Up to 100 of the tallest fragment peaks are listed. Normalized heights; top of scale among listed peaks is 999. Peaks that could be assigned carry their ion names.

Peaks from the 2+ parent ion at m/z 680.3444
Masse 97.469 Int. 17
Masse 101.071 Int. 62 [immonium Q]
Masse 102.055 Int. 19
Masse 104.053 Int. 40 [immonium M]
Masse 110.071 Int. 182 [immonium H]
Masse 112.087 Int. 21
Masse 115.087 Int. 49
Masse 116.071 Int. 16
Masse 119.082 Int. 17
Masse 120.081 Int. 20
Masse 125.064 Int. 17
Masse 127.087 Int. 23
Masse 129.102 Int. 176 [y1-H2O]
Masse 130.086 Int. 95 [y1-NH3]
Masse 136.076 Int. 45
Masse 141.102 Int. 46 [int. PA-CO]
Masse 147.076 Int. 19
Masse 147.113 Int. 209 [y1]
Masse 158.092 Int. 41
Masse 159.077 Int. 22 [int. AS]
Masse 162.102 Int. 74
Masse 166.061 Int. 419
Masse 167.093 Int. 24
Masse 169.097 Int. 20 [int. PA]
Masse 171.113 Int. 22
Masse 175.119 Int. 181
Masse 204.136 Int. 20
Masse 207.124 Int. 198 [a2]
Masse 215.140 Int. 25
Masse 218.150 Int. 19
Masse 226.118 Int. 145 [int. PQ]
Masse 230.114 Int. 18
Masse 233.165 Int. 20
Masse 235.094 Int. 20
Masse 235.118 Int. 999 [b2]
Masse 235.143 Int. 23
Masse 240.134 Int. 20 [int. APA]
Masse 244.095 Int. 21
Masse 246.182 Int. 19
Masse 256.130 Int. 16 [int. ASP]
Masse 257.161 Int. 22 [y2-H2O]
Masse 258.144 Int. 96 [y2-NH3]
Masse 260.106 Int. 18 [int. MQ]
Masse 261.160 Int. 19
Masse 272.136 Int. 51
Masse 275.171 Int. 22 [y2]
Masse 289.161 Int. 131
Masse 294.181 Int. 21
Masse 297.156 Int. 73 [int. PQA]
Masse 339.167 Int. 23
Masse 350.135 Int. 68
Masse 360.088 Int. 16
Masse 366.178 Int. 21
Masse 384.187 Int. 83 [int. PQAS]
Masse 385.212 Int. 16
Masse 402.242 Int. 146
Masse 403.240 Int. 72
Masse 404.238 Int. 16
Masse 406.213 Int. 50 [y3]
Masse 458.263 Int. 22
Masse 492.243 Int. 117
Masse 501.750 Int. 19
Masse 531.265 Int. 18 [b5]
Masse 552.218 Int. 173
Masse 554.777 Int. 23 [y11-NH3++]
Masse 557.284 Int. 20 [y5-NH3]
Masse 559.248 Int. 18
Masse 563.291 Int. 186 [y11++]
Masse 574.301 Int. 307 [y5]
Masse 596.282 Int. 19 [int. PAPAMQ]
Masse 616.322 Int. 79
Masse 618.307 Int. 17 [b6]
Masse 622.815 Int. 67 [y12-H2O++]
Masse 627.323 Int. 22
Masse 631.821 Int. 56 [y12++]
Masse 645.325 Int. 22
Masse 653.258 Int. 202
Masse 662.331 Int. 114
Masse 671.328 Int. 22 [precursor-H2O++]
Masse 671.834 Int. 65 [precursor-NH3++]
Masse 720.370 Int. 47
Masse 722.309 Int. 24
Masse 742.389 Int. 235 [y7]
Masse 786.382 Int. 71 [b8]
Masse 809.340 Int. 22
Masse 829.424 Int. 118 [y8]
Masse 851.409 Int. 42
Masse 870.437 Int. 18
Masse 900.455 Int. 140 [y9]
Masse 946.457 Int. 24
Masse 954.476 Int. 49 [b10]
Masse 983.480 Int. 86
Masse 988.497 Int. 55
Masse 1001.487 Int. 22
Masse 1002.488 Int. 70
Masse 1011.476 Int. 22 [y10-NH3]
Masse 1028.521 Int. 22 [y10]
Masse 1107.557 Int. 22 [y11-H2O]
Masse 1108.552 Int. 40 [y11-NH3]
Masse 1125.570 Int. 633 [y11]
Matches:
* PHPQASPAPAMQK (0.99)
PTMs: none
Elemental formula: C59H94N18O17S
Error: -1.7 ppm
Intensity explained: 61%
Bond coverage: 10 of 12
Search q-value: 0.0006
Precursor neutral mass: 1358.674 Da
Residues whose order the peaks leave open: P7-A8, P9-A10

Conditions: The sample originates from Mus musculus. Experimental condition: genotype: wild type. Proteins were cut into peptides with trypsin. For these measurements the instrument was Q Exactive Plus and fragmentation was done by HCD.